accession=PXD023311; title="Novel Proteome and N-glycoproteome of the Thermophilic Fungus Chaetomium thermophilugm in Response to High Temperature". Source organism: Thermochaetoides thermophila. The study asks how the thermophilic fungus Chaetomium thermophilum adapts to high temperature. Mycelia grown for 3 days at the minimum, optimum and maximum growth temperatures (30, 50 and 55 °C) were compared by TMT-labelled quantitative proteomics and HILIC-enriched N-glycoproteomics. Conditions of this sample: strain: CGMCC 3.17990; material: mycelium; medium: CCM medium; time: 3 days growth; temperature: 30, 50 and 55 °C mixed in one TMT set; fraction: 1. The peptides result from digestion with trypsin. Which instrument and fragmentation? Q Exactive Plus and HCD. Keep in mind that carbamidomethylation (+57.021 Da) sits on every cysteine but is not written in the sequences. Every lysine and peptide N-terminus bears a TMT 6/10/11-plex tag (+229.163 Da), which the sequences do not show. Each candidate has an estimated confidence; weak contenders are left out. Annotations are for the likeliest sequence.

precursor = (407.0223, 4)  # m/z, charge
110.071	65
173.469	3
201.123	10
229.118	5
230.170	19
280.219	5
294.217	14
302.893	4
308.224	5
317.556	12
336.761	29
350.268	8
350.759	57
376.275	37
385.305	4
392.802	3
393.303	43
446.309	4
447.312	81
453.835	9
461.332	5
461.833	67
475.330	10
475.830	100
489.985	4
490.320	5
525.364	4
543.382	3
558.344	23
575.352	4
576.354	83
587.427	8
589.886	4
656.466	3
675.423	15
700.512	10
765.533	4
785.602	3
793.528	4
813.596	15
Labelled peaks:
y1 +K: 376.275
y2 +A: 447.312
y3 +E: 576.354
y4 +V: 675.423
b1 +K: 587.427
b1^2: 294.217
b2 +I: 700.512
b2^2: 350.759
b3 +I: 813.596
b4^2 +H: 475.830
b4^3: 317.556
b5^2 +V: 525.364
b6^2 +E: 589.886
y3-H2O: 558.344
a3: 785.602
internal VE-CO: 201.123
internal VE: 229.118
imm(H): 110.071
tag ion: 230.170
Match: KIIHVEAK (confidence 0.99)
Mods: only the fixed ones; Chemical formula: C67[13C]12H136N15[15N]3O17; Calculated mass: 1624.0644 Da; Precursor mass error: -2.7 ppm; Matched intensity: 72%; Backbone bonds with an ion: 7 of 7; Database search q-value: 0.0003; Taxon: Chaetomium thermophilum